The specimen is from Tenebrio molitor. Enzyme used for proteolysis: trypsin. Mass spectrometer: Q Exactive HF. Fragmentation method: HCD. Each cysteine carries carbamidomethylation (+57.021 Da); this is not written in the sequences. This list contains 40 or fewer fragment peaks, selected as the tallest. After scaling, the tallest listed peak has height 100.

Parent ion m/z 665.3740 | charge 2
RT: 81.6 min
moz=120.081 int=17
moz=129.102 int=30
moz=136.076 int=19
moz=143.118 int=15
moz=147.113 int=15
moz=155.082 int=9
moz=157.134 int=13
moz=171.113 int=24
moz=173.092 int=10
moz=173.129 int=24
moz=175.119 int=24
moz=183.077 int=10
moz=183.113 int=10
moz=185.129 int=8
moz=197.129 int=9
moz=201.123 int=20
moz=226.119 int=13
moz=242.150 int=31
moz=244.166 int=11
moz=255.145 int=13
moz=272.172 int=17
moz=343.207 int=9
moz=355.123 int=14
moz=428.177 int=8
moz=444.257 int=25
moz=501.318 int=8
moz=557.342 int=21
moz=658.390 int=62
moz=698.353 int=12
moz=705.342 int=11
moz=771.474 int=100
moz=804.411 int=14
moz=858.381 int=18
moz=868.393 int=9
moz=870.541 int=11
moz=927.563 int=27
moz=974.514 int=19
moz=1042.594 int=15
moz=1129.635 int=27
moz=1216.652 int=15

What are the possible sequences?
{"LSSDGVLTITAPR": "99%"}

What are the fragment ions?
- internal-TA-H2O, 155.082
- internal-TA, 173.092
- a2+, 173.129
- y1+, 175.119
- b2-H2O+, 183.113
- b2+, 201.123
- y2-NH3+, 255.145
- y2+, 272.172
- y3+, 343.207
- y4+, 444.257
- y5+, 557.342
- y6+, 658.390
- y7+, 771.474
- y8+, 870.541
- y9+, 927.563
- y10+, 1042.594
- y12+, 1216.652

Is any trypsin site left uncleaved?
None were missed.

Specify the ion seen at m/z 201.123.
The ion observed at m/z 201.123 is b2+. It represents the first 2 residues (LS), charge 1+.

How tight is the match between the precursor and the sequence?
The m/z should be 665.3723 in theory, so the error is +2.6 ppm.

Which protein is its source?
SHSP domain-containing protein (GEV33_012672, A0A8J6H942), residues 137 to 149.